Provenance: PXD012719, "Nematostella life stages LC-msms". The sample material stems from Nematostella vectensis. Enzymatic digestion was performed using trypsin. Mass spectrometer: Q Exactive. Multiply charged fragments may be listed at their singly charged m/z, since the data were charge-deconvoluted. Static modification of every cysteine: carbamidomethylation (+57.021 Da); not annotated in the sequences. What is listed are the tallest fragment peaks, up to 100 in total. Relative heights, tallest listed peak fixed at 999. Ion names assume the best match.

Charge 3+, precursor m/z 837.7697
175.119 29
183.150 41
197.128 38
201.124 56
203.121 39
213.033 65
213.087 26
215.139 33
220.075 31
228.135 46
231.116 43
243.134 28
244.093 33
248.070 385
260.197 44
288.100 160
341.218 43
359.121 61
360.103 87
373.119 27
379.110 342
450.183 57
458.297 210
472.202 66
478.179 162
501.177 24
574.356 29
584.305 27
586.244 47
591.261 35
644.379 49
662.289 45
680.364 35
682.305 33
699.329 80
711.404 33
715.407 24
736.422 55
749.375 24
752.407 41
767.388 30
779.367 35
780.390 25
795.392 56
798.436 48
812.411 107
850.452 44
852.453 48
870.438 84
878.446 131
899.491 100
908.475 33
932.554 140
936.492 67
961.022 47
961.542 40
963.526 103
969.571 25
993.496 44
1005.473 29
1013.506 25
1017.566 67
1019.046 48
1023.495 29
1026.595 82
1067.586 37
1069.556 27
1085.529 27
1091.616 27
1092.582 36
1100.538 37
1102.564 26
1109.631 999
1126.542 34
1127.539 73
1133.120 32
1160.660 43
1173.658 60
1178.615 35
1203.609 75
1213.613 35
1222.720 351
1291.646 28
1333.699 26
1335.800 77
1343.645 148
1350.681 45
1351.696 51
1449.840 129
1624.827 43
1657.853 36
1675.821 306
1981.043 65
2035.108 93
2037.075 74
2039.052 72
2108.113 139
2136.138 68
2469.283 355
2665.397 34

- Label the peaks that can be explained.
  y2 +IK (260.197), y5 +SLN (574.356), y8 +TSH (899.491), y10 +PL (1109.631), y11 +L (1222.720), y12 +I (1335.800), y13 +N (1449.840), y17^2 (961.022), y18^2 +I (1017.566), b2 +SC (248.070), b3 +M (379.110), b4 +V (478.179), b5 +I (591.261), y10-18 (1091.616), a2 (220.075), a4 (450.183), int(LNI) (341.218), int(DDQ) (359.121), int(IDDQ) (472.202)

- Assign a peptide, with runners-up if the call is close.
  SCMVIDDQLNILPLTSHSLNIK
Certainty: 99%
Alternative assignments: none

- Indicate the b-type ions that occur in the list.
  b2, b3, b4 and b5.

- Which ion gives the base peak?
  The signal at m/z 1109.631 corresponds to y10, namely the last 10 residues (PLTSHSLNIK), charge 1+.

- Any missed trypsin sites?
  No.

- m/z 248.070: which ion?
  You are looking at b2 at m/z 248.070, which corresponds to the first 2 residues (SC), charge 1+.